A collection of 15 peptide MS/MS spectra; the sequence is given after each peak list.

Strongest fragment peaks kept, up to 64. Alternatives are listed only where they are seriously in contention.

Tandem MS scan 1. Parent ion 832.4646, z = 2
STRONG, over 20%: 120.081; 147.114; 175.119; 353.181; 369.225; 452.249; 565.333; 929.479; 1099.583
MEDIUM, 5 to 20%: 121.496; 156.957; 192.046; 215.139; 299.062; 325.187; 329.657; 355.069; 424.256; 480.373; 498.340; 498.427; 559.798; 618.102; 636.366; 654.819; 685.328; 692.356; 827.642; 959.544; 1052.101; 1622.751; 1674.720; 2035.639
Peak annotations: {"175.119": "y1 +R", "929.479": "y8", "1099.583": "y10 +AV", "353.181": "b3 +[Gln->pyro-Glu]-QQL", "452.249": "b4 +V", "565.333": "b5 +I", "636.366": "b6 +A", "325.187": "a3", "424.256": "a4"}
Proposed sequence: [Gln->pyro-Glu]-QQLVIAVPDVVMVNR, highly likely, 90%

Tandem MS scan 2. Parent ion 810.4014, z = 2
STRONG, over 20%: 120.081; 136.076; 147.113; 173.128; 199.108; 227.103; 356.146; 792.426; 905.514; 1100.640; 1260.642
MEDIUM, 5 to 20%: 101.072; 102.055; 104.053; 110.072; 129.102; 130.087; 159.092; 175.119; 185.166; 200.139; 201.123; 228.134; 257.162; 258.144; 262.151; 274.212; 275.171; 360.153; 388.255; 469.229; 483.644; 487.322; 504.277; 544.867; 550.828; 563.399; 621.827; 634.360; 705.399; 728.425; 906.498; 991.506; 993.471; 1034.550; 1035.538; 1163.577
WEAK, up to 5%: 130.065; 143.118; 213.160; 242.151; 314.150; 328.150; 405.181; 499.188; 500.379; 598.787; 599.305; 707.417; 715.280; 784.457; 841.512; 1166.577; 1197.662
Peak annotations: {"147.113": "y1 +K", "275.171": "y2 +Q", "388.255": "y3 +L", "487.322": "y4 +V", "634.360": "y5 +M[Oxidation]", "705.399": "y6 +A", "792.426": "y7 +S", "905.514": "y8 +I", "1034.550": "y9 +E", "1163.577": "y10 +E", "1260.642": "y11 +P", "360.153": "b3 +[Gln->pyro-Glu]-QFT", "715.280": "b6 +PEE", "129.102": "y1-H2O", "130.087": "y1-NH3", "257.162": "y2-H2O", "258.144": "y2-NH3", "728.425": "y7-CH4SO", "841.512": "y8-CH4SO", "621.827": "y11-H2O++", "328.150": "TPE internal", "356.146": "PEE internal", "405.181": "SAM[Oxidation]V internal", "469.229": "PEEI internal", "101.072": "Imm-Q", "102.055": "Imm-E", "104.053": "Imm-M", "120.081": "Imm-F"}
Proposed sequence: [Gln->pyro-Glu]-QFTPEEISAM[Oxidation]VLQK, almost certain, 99%

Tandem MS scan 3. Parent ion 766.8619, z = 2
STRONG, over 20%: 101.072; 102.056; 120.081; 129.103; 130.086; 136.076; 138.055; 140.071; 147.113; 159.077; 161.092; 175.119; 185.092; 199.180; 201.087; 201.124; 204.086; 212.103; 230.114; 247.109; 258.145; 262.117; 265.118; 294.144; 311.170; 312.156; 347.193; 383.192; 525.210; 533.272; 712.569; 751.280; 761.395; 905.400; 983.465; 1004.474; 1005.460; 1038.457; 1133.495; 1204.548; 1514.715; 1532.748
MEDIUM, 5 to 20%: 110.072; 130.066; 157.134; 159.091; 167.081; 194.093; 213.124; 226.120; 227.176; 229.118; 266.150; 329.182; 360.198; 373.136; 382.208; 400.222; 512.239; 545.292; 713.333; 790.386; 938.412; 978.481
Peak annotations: {"147.113": "y1 +K", "347.193": "y3 +AE", "533.272": "y4 +W", "905.400": "y7 +DQE", "1004.474": "y8 +V", "1204.548": "y10 +AE", "230.114": "b2 +QT", "329.182": "b3 +V", "400.222": "b4 +A", "129.103": "y1-H2O", "130.086": "y1-NH3", "258.145": "y2-H2O", "212.103": "b2-H2O", "311.170": "b3-H2O", "312.156": "b3-NH3", "382.208": "b4-H2O", "383.192": "b4-NH3", "512.239": "b5-NH3", "101.072": "a1", "373.136": "DQE internal", "102.056": "Imm-E", "159.091": "Imm-W"}
Proposed sequence: QTVAEVDQEWAEK, almost certain, 99%

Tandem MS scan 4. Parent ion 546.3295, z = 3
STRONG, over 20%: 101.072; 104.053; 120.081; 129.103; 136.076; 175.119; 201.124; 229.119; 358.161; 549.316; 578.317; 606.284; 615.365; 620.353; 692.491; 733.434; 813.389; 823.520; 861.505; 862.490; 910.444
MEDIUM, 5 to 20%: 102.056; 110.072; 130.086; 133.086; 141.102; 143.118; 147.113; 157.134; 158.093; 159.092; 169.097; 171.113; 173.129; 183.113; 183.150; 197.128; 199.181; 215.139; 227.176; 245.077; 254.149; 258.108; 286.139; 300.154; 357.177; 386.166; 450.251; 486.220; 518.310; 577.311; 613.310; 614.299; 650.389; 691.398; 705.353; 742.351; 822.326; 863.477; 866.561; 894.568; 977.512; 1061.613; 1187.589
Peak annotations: {"175.119": "y1 +R", "518.310": "y4 +MLV", "615.365": "y5 +P", "692.491": "b6", "823.520": "b7 +M", "894.568": "b8 +A", "158.093": "y1-NH3", "866.561": "a8", "101.072": "Imm-Q", "104.053": "Imm-M"}
Proposed sequence: LVRPILMAQPMLVR, highly likely, 90%

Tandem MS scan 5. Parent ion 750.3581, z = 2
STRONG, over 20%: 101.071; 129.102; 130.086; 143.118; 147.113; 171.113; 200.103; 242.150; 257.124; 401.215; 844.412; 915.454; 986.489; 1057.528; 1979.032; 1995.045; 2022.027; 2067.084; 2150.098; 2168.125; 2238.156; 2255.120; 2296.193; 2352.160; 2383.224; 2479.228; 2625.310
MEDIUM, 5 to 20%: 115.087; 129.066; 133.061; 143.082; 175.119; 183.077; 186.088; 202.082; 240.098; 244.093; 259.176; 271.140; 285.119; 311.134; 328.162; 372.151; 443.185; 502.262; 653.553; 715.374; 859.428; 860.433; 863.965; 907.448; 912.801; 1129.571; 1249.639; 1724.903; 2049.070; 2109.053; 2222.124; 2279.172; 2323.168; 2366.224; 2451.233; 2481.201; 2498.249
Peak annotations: {"175.119": "y1 +R", "401.215": "y3 +PE", "502.262": "y4 +T", "715.374": "y6 +NV", "844.412": "y7 +E", "915.454": "y8 +A", "986.489": "y9 +A", "1057.528": "y10 +A", "244.093": "b2 +DQ", "372.151": "b3 +Q", "443.185": "b4 +A", "101.071": "Imm-Q"}
Proposed sequence: DQQAAAAENVTPER, almost certain, 99%

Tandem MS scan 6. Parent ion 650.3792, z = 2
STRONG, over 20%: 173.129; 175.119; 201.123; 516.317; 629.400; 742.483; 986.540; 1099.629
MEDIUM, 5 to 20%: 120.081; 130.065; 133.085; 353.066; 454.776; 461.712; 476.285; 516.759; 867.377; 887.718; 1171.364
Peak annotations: {"175.119": "y1 +R", "516.317": "y4 +VLE", "629.400": "y5 +I", "742.483": "y6 +L", "1099.629": "y9 +LDE", "201.123": "b2 +SL", "173.129": "a2"}
Proposed sequence: SLLDELIVLER, almost certain, 99%

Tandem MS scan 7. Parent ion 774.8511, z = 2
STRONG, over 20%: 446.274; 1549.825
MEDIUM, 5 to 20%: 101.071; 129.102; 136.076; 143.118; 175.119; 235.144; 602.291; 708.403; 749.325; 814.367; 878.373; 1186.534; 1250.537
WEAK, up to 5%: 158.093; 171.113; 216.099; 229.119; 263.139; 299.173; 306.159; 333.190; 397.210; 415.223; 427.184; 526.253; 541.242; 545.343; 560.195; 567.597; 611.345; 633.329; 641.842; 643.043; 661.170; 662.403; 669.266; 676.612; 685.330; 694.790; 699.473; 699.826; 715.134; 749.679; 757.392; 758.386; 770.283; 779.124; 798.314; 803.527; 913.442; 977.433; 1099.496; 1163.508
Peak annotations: {"175.119": "y1 +R", "602.291": "y5", "749.325": "y6 +M[Oxidation]", "878.373": "y7 +E", "977.433": "y8 +V", "1163.508": "y10 +GE", "1250.537": "y11 +S", "171.113": "b2 +GL", "299.173": "b3 +Q", "158.093": "y1-NH3", "685.330": "y6-CH4SO", "814.367": "y7-CH4SO", "913.442": "y8-CH4SO", "1186.534": "y11-CH4SO", "143.118": "a2", "101.071": "Imm-Q"}
Proposed sequence: GLQSGEVEM[Oxidation]PSNER, almost certain, 99%

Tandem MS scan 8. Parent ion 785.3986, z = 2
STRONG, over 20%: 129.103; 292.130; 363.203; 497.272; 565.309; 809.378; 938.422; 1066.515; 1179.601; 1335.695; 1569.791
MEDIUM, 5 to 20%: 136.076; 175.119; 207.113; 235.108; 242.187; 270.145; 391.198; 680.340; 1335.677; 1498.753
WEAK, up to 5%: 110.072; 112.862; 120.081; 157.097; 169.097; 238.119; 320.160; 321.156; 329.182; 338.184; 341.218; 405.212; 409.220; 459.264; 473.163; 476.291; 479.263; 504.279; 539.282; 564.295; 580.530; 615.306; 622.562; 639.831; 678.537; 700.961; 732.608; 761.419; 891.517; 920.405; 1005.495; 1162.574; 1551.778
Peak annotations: {"175.119": "y1 +R", "338.184": "y2 +Y", "409.220": "y3 +A", "565.309": "y5 +GV", "680.340": "y6 +D", "809.378": "y7 +E", "938.422": "y8 +E", "1066.515": "y9 +K", "1179.601": "y10 +L", "1335.695": "y12 +GV", "1498.753": "y13 +Y", "235.108": "b2 +AY", "292.130": "b3 +G", "391.198": "b4 +V", "504.279": "b5 +L", "761.419": "b7 +KE", "1005.495": "b9 +ED", "321.156": "y2-NH3", "920.405": "y8-H2O", "1162.574": "y10-NH3", "207.113": "a2", "363.203": "a4", "476.291": "a5", "1569.791": "p", "129.103": "GV-CO internal", "157.097": "GV internal", "242.187": "LK internal", "320.160": "YGV internal", "136.076": "Imm-Y"}
Proposed sequence: AYGVLKEEDGVAYR, almost certain, 99%

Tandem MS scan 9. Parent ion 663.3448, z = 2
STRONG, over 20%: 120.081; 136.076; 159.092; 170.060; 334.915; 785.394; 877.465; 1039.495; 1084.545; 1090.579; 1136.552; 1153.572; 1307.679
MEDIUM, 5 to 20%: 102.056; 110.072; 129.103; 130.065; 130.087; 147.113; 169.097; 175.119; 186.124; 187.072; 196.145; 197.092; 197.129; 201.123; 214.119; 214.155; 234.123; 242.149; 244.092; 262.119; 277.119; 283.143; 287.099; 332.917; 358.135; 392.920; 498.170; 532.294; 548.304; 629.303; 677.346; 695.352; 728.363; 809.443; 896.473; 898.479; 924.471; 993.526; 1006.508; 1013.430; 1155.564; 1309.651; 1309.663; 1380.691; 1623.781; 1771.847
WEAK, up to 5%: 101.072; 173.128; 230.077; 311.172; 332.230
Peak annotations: {"175.119": "y1 +R", "629.303": "y5", "728.363": "y6 +V", "785.394": "y7 +G", "898.479": "y8 +L", "1084.545": "y10 +GE", "242.149": "b2 +QI", "101.072": "a1", "214.155": "a2", "102.056": "Imm-E", "120.081": "Imm-F", "136.076": "Imm-Y"}
Proposed sequence: QIGELGVYFGSR, almost certain, 99%

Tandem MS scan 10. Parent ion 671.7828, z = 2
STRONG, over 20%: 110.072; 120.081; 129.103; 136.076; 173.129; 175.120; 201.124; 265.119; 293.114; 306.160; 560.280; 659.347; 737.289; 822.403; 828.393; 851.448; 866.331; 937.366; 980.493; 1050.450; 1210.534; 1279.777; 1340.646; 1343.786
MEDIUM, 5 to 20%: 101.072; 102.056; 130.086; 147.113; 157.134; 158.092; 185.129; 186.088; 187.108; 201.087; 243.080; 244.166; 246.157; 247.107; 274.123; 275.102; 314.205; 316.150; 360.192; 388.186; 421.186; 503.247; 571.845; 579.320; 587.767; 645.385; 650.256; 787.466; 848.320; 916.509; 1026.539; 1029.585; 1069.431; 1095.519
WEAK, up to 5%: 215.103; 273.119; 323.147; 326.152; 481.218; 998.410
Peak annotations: {"175.120": "y1 +R", "306.160": "y2 +M", "421.186": "y3 +D", "650.256": "y5 +ND", "737.289": "y6 +S", "866.331": "y7 +E", "937.366": "y8 +A", "1050.450": "y9 +I", "293.114": "b2 +EY", "158.092": "y1-NH3", "848.320": "y7-H2O", "275.102": "b2-H2O", "388.186": "b3-H2O", "102.056": "a1", "265.119": "a2", "136.076": "Imm-Y"}
Proposed sequence: EYIAESNDDMR, almost certain, 99%

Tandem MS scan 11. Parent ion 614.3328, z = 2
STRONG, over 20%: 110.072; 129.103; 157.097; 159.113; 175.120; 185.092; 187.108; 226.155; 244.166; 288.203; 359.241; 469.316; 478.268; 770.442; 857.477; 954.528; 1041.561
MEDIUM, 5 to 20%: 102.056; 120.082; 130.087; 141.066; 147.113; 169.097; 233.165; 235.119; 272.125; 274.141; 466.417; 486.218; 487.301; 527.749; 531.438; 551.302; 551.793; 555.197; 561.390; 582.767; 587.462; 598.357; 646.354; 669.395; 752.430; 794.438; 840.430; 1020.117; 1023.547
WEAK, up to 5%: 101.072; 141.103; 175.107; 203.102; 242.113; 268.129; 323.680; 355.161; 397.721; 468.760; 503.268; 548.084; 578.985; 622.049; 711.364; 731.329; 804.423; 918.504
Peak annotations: {"147.113": "y1 +K", "244.166": "y2 +P", "469.316": "y4 +PK", "598.357": "y5 +E", "669.395": "y6 +A", "770.442": "y7 +T", "857.477": "y8 +S", "954.528": "y9 +P", "1041.561": "y10 +S", "187.108": "b2 +SV", "274.141": "b3 +S", "129.103": "y1-H2O", "130.087": "y1-NH3", "226.155": "y2-H2O", "752.430": "y7-H2O", "468.760": "y9-H2O++", "1023.547": "y10-H2O", "169.097": "b2-H2O", "159.113": "a2", "157.097": "SP-CO internal", "185.092": "SP internal", "272.125": "SPS internal", "486.218": "PSTAE internal", "102.056": "Imm-E"}
Proposed sequence: SVSPSTAEPKPK, almost certain, 99%

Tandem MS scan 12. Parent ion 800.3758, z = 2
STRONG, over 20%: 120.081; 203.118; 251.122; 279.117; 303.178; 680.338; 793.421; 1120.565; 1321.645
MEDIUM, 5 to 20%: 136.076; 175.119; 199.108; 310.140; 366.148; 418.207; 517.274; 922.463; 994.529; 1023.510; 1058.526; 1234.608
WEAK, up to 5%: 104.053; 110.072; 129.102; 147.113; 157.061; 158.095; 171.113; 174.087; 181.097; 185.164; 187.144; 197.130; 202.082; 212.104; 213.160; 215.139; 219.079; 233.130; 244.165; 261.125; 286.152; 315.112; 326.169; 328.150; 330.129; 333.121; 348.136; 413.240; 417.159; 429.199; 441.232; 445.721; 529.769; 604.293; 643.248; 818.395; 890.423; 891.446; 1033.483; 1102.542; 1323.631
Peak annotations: {"175.119": "y1 +R", "303.178": "y2 +Q", "418.207": "y3 +D", "517.274": "y4 +V", "680.338": "y5 +Y", "793.421": "y6 +I", "922.463": "y7 +E", "1023.510": "y8 +T", "1120.565": "y9 +P", "1234.608": "y10 +N", "1321.645": "y11 +S", "279.117": "b2 +FM", "366.148": "b3 +S", "286.152": "y2-NH3", "348.136": "b3-H2O", "251.122": "a2", "171.113": "PT-CO internal", "174.087": "SN-CO internal", "181.097": "PT-H2O internal", "199.108": "PT internal", "202.082": "SN internal", "212.104": "NP internal", "219.079": "MS internal", "310.140": "PTE-H2O internal", "315.112": "MSN-H2O internal", "328.150": "PTE internal", "333.121": "MSN internal", "441.232": "PTEI internal", "104.053": "Imm-M", "120.081": "Imm-F", "136.076": "Imm-Y"}
Proposed sequence: FMSNPTEIYVDQR, almost certain, 99%

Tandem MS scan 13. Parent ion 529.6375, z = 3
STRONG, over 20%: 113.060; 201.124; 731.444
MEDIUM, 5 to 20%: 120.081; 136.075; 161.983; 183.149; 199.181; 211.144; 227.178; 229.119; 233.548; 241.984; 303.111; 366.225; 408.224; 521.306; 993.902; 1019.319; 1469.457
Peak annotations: {"408.224": "y3 +NFK", "521.306": "y4 +L", "731.444": "y6 +PL", "366.225": "y6++", "229.119": "b2 +DL", "201.124": "a2", "183.149": "LP-CO internal", "211.144": "LP internal", "303.111": "NGM internal", "120.081": "Imm-F"}
Proposed sequence: DLINGMVLPLLNFK, highly likely, 90%

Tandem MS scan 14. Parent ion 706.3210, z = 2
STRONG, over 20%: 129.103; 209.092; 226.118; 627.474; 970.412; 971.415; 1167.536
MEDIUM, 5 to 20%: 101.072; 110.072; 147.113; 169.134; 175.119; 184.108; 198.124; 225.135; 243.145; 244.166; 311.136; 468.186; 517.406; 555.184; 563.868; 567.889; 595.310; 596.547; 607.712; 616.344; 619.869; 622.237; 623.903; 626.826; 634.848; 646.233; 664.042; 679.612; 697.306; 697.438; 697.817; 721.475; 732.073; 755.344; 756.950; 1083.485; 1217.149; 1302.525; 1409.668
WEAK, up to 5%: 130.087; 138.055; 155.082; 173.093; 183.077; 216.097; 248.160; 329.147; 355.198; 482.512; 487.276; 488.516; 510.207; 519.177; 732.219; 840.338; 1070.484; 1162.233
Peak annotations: {"147.113": "y1 +K", "244.166": "y2 +P", "970.412": "y8", "1083.485": "y9 +L", "329.147": "b3 +EAQ", "129.103": "y1-H2O", "130.087": "y1-NH3", "355.198": "y3-H2O", "183.077": "b2-H2O", "311.136": "b3-H2O", "173.093": "a2", "101.072": "Imm-Q", "110.072": "Imm-H"}
Proposed sequence: EAQLSEDHEEPK, highly likely, 90%

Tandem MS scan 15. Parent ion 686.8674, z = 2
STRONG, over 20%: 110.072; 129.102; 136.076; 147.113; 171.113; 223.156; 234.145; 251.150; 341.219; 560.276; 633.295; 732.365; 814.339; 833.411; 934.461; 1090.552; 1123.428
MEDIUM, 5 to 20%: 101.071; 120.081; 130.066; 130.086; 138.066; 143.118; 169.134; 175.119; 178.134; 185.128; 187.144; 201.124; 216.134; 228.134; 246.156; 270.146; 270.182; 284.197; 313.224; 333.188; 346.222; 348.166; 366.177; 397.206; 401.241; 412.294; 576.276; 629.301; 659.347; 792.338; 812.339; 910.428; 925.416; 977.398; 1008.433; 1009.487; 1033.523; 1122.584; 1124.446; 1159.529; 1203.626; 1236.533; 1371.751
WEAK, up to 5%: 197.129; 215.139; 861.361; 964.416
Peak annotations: {"175.119": "y1 +R", "246.156": "y2 +A", "910.428": "y8", "1009.487": "y9 +V", "1122.584": "y10 +I", "251.150": "b2 +HL", "346.222": "b3-H2O", "223.156": "a2", "110.072": "Imm-H", "136.076": "Imm-Y"}
Proposed sequence: HLIVSGEYDIAR, highly likely, 90%

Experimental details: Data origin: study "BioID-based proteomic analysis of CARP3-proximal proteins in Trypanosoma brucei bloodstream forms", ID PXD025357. Sample source (organism): Trypanosoma brucei. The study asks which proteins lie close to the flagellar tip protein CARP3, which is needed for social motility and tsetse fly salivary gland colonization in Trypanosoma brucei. For digestion, trypsin was used. Acquisition was done on Q Exactive. Where isotope peaks gave a fragment's charge, it was converted to its singly charged m/z.